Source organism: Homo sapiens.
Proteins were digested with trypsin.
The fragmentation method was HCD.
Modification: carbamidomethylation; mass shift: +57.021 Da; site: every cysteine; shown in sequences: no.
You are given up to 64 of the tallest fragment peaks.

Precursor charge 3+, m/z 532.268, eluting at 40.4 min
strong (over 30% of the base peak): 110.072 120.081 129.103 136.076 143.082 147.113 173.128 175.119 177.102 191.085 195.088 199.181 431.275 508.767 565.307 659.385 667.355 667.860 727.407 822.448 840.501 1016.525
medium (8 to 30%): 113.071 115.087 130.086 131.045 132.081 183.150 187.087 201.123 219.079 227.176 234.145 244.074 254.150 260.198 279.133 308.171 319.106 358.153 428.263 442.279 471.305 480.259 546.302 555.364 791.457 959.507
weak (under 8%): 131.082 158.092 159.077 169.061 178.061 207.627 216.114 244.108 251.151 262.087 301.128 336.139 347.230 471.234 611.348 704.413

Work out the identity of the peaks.
110.072: H immonium
120.081: F immonium
131.045: b1
136.076: Y immonium
158.092: y1-NH3
175.119: y1
195.088: internal GH
207.627: y3-NH3(2+)
244.074: b2-H2O
262.087: b2
301.128: internal HY
308.171: internal IGH
319.106: b3
336.139: internal MGF
358.153: internal GHY
431.275: y3
471.234: internal IGHY
480.259: y7(2+)
508.767: y8(2+)
546.302: y4
565.307: y9(2+)
659.385: y5
667.355: y11(2+)
667.860: y11(2+) 13C
822.448: y6
959.507: y7
1016.525: y8

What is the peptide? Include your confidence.
(carb)-SMGFIGHYLDQKR - high

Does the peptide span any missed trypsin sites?
1, located after K12.

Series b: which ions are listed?
b1, b2 and b3.